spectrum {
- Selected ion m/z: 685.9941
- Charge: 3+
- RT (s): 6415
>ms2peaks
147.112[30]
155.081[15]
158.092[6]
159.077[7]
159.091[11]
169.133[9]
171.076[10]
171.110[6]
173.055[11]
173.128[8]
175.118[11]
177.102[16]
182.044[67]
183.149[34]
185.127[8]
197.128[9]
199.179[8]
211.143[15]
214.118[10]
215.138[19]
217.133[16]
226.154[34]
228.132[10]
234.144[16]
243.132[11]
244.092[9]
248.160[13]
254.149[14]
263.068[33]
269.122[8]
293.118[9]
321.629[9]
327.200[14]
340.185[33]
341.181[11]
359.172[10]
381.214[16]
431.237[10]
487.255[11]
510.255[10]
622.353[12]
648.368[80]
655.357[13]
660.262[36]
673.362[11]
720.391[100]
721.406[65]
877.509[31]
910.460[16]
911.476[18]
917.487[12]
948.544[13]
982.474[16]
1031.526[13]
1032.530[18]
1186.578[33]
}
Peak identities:
m/z 147.112: y1
m/z 234.144: y2
m/z 254.149: internal PGV
m/z 263.068: b2
m/z 340.185: internal PLE
m/z 341.181: internal PGVS
m/z 381.214: y3
m/z 487.255: internal PLEF
m/z 510.255: y4
m/z 660.262: b7
m/z 720.391: y6
m/z 982.474: y8
m/z 1186.578: y10
Candidates:
  DM[Oxidation]PGVSGPIGFFDPLEFSK	0.99
PTMs: oxidation on M2 | Chemical formula: C95H138N20O29S | Theoretical neutral mass: 2054.9659 Da | Error: -2.7 ppm | Protein match: Uncharacterized protein (PANT1444_LOCUS16800, A0A7S0F3J5) | Residues: 52-70

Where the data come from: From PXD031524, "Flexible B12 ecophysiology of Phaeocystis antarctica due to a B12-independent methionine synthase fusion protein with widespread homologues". Organism(s): Phaeocystis antarctica. The proteins underwent trypsin digestion. Recorded on Q Exactive.